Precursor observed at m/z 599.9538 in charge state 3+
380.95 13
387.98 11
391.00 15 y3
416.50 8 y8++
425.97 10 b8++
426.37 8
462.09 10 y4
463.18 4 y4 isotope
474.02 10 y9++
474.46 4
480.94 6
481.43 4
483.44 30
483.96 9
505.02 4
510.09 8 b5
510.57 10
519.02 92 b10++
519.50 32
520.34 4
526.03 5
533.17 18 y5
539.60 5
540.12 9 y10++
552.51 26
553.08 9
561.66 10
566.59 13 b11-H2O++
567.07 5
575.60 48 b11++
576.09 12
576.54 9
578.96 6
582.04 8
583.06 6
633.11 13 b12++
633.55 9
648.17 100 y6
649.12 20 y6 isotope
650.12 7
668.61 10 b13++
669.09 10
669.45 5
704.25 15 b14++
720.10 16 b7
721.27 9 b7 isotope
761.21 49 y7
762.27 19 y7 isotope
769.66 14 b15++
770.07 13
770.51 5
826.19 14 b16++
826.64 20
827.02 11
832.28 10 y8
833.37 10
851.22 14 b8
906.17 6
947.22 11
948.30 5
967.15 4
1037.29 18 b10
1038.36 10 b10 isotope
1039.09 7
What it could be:
#1 DADHAPLMDAIDAAMLK - firm
Monoisotopic mass: 1796.8437 Da; Explained intensity: 62%; Bonds covered: 11 of 16; Order taken from the database: D1-A5, P6-L7

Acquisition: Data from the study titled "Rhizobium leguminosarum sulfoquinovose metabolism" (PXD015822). The sample material stems from Rhizobium cf. leguminosarum. Sample details: material: whole cell lysate; treatment: sulfoquinovose. The digest was prepared with trypsin. MS2 spectra: CID, acquired on LTQ Orbitrap Elite. The fragment scans are low resolution (about ±0.5 m/z).